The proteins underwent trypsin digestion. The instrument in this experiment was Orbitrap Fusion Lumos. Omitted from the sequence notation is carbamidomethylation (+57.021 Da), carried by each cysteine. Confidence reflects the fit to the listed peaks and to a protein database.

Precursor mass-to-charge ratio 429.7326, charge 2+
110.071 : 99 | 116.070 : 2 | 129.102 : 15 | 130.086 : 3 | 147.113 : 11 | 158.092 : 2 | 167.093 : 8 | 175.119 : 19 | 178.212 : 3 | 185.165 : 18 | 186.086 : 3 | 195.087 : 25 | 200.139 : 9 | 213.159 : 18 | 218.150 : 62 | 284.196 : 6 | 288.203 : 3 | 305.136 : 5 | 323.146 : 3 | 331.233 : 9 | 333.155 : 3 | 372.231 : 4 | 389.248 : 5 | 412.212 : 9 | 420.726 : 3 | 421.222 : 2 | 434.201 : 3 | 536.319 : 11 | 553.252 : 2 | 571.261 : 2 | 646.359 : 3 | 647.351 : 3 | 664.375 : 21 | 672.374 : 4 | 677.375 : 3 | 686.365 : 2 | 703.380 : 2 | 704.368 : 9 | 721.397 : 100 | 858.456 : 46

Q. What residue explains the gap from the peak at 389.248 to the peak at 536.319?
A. The residue mass of phenylalanine (F) is 147.068, which matches the gap of 147.071.

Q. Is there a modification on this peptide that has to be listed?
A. Negative.

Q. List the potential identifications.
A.
1. HGQFTLR, 99%

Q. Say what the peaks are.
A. 110.071 is imm. H, 158.092 is y1-NH3, 167.093 is a2, 175.119 is y1, 186.086 is int. GQ, 195.087 is b2, 288.203 is y2, 305.136 is b3-H2O, 323.146 is b3, 333.155 is int. GQF, 389.248 is y3, 420.726 is parent-H2O^2+, 421.222 is parent-NH3^2+, 434.201 is int. GQFT, 536.319 is y4, 553.252 is b5-H2O, 571.261 is b5, 646.359 is y5-H2O, 647.351 is y5-NH3, 664.375 is y5, 703.380 is y6-H2O, 704.368 is y6-NH3, 721.397 is y6, 858.456 is parent

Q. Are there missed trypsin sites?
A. The peptide contains none.

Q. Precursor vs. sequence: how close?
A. Error -0.2 ppm vs. calculated m/z 429.7327.